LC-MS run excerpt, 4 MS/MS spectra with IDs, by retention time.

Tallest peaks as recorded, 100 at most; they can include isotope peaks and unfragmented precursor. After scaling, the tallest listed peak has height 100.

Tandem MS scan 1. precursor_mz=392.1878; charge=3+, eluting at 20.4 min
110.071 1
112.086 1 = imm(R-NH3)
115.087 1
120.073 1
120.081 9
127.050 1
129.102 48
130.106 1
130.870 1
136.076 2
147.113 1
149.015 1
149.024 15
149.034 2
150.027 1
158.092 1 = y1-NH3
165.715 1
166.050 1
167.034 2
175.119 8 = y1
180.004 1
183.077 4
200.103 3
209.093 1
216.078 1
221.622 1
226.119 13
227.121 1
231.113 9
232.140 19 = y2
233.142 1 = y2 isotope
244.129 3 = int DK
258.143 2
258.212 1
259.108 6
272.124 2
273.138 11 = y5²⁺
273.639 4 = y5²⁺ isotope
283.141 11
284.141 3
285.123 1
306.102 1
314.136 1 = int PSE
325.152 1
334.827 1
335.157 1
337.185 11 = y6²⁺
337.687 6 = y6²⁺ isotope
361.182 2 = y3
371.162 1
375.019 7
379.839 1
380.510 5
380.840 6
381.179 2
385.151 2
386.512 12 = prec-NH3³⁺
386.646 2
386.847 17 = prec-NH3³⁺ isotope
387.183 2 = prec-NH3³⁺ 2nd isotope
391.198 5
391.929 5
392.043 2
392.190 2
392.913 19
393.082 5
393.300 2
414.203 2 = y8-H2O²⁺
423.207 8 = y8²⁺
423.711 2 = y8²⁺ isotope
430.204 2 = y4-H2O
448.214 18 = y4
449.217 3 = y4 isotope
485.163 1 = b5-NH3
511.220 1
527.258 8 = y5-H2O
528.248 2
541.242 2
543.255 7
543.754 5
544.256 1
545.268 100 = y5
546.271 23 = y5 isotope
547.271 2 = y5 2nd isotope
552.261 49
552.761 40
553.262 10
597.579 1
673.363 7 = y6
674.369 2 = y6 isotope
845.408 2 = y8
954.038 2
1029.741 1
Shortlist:
1) [Carbamyl]-AQSGDKPSEGR (prob. 99%)
Mods: carbamylation on the N-terminus
Error: +3.5 ppm
Observed mass: 1173.542 Da

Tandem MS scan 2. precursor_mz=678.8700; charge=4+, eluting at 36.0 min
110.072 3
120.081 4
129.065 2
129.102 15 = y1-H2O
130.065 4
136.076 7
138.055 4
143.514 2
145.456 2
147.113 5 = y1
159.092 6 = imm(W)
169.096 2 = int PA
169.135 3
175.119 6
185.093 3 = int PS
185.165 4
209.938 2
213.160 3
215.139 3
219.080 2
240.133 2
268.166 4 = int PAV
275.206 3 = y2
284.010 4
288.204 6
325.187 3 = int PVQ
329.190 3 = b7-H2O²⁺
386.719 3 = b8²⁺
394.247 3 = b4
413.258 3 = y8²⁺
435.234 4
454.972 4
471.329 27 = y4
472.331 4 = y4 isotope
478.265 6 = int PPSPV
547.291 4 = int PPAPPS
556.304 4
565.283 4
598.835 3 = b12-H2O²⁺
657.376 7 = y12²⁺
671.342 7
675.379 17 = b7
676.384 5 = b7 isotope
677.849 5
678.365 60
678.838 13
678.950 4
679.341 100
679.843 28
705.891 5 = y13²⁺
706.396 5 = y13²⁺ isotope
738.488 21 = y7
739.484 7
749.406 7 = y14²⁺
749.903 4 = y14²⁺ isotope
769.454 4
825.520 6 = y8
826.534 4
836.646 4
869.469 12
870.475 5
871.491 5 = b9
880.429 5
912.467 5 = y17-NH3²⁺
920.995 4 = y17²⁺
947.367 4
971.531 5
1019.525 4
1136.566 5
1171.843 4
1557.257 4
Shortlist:
1) KPPAPPSPVQSQSPSTNWSPAVPVKK at M+1 (prob. 90%)
Mods: none
Observed mass: 2711.451 Da (M+1 peak)

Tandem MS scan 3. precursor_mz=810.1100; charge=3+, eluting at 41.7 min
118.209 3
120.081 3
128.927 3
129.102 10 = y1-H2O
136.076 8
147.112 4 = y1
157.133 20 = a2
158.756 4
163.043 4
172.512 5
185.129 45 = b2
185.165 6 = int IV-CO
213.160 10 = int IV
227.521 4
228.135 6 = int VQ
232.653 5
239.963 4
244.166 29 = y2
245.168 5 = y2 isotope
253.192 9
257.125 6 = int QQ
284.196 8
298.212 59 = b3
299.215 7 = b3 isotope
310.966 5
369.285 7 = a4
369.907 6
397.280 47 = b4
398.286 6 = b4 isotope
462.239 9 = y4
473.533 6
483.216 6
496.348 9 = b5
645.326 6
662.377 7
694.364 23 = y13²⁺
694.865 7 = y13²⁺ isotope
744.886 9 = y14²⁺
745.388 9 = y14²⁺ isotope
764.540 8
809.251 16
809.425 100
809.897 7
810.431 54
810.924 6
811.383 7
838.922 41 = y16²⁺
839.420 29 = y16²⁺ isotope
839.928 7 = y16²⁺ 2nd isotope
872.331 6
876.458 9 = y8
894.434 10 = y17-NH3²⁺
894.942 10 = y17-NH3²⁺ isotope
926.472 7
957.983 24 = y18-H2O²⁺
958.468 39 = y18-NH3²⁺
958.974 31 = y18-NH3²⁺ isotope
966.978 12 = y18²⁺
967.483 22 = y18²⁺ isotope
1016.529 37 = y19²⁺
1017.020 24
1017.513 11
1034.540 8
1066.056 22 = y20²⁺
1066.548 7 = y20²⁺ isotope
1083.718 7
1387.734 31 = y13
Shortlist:
1) ALIVVQQGMTPSAKQSLVDM[Oxidation]APK (prob. 90%)
Mods: oxidation on M20
Error: +8.9 ppm
Observed mass: 2427.308 Da

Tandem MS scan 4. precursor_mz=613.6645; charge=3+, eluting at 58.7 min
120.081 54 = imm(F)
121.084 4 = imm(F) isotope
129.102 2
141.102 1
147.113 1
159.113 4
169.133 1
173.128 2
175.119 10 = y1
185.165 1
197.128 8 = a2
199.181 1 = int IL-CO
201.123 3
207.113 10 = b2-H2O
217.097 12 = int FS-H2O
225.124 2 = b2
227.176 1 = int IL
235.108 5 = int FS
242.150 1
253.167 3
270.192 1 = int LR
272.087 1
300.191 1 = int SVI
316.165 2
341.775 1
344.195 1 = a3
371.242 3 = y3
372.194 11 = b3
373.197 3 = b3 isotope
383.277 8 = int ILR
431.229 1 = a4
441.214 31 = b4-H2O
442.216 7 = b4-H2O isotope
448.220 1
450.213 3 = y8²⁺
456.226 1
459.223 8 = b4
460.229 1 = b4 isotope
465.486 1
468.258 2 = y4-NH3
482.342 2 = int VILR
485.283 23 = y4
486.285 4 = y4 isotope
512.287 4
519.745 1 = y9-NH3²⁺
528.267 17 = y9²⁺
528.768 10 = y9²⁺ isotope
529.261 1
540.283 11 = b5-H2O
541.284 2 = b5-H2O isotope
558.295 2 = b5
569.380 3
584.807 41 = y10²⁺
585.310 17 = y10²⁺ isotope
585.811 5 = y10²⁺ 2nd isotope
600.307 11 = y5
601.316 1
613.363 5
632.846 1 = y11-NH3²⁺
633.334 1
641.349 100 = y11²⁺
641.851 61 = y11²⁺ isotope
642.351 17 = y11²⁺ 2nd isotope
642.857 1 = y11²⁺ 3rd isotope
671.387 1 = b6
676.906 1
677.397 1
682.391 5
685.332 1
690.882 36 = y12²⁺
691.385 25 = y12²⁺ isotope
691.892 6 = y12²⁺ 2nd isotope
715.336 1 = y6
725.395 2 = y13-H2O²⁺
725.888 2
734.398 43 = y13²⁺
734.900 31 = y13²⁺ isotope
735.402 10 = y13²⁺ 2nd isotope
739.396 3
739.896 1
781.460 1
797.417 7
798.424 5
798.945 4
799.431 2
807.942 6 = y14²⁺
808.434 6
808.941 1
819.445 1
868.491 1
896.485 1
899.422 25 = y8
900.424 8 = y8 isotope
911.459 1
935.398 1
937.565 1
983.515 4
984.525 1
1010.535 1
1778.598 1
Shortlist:
1) [Gln->pyro-Glu]-QIFSVILRPSDDNPVR (prob. 99%)
Mods: cyclisation to pyroglutamate on the N-terminus
Error: +1.6 ppm
Observed mass: 1837.972 Da

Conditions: Sample source (organism): Homo sapiens. Proteins were proteolysed with trypsin. Peptide fragmentation: HCD.